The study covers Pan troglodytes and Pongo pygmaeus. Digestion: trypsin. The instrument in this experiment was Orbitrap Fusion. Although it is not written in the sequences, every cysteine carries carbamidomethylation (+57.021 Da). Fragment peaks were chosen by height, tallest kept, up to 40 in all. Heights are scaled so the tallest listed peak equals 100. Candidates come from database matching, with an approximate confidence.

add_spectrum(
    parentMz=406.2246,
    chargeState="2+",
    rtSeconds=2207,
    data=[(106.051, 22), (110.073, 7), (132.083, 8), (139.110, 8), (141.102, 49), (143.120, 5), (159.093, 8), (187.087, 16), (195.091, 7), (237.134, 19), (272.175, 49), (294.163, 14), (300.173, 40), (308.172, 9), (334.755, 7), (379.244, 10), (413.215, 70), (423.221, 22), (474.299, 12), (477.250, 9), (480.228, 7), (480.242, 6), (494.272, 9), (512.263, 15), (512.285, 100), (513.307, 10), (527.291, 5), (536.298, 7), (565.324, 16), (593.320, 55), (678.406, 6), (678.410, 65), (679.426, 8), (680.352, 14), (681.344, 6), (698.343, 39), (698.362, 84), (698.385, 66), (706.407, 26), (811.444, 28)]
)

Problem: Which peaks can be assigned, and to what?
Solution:
y1 +S	106.051
y4 +HGL	413.215
y5 +V	512.285
y6 +W	698.362
b2 +LW	300.173
b4 +VH	536.298
b5 +G	593.320
b6 +L	706.407
y5-H2O	494.272
y6-H2O	680.352
a2	272.175
a5	565.324
a6	678.410
p	811.444
int VH	237.134
int HGL	308.172
immonium H	110.073
immonium W	159.093

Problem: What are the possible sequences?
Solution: LWVHGLS 0.99

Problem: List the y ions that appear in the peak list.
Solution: y1, y4, y5 and y6.

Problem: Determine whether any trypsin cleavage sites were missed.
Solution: No missed cleavages.